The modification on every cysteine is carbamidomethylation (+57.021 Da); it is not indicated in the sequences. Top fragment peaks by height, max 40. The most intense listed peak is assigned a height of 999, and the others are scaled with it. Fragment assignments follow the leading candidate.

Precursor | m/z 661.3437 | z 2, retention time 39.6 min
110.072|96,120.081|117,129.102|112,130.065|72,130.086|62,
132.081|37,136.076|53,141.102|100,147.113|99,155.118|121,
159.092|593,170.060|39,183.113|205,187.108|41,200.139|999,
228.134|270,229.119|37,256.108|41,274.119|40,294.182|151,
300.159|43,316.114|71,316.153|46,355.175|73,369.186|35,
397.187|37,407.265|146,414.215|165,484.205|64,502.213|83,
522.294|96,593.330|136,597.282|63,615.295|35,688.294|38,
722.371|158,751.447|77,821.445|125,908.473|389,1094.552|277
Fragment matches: {"147.113": "y(1)", "294.182": "y(2)", "407.265": "y(3)", "522.294": "y(4)", "593.330": "y(5)", "722.371": "y(6)", "821.445": "y(7)", "908.473": "y(8)", "1094.552": "y(9)", "228.134": "b(2)", "414.215": "b(3)", "129.102": "y(1)-H2O", "130.086": "y(1)-NH3", "397.187": "b(3)-NH3", "200.139": "a(2)", "187.108": "internal-SV", "229.119": "internal-VE", "256.108": "internal-WS-H2O", "274.119": "internal-WS", "316.114": "internal-EAD", "316.153": "internal-SVE", "120.081": "imm. F", "159.092": "imm. W"}
Suggested sequence: NLWSVEADLFK (prob. 99%)
Elemental formula: C62H92N14O18; Precursor mass error: +1.1 ppm; Matched intensity: 77%; Cleavages seen: 9 of 10; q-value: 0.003; Protein match: Tyrosinase copper-binding domain-containing protein (M513_03173, A0A085N949); Position in protein: 32-42; Observed mass: 1320.673 Da; Residues whose order the peaks leave open: N1-L2

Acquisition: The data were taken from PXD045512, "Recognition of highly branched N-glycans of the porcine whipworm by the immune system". This sample is of Trichuris suis origin. Protease for the digest: trypsin. Acquired on Q Exactive.